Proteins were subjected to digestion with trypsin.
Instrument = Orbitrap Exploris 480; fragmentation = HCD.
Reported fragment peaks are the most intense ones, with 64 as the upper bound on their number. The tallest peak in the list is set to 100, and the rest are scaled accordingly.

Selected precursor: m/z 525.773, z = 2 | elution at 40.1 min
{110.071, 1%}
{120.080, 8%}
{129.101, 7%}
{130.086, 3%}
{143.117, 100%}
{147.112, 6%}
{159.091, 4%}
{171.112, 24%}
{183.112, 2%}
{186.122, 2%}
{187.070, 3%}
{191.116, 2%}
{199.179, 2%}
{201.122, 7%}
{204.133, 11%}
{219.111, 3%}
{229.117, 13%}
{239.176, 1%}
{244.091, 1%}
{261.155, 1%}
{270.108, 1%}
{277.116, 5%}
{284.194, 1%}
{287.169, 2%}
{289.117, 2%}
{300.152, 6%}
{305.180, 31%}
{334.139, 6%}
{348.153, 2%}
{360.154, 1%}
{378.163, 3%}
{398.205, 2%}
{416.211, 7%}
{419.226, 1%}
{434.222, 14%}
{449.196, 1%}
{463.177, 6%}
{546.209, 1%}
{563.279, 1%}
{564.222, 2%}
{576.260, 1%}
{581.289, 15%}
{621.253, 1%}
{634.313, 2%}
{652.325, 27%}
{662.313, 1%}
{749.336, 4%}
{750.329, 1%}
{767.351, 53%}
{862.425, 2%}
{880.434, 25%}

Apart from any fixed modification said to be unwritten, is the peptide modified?
No, there is none to report.

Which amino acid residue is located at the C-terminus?
The residue is lysine (K).

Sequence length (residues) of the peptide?
The peptide is 10 residues long.

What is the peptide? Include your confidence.
GIIDAFETGK (confidence 99%)

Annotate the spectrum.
[(147.112, "y1"), (204.133, "y2"), (305.180, "y3"), (434.222, "y4"), (581.289, "y5"), (652.325, "y6"), (767.351, "y7"), (880.434, "y8"), (171.112, "b2"), (284.194, "b3"), (129.101, "y1-H2O"), (130.086, "y1-NH3"), (186.122, "y2-H2O"), (287.169, "y3-H2O"), (416.211, "y4-H2O"), (563.279, "y5-H2O"), (634.313, "y6-H2O"), (749.336, "y7-H2O"), (750.329, "y7-NH3"), (862.425, "y8-H2O"), (143.117, "a2"), (187.070, "int. DA"), (191.116, "int. AF-CO"), (201.122, "int. ID-CO"), (219.111, "int. AF"), (229.117, "int. ID"), (277.116, "int. FE"), (300.152, "int. IDA"), (334.139, "int. DAF"), (348.153, "int. AFE"), (360.154, "int. FET-H2O"), (378.163, "int. FET"), (463.177, "int. DAFE"), (120.080, "imm. F")]

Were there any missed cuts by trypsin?
None.

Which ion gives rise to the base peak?
The ion a2 gives the peak at m/z 143.117; it corresponds to the first 2 residues (GI), charge 1+, minus CO.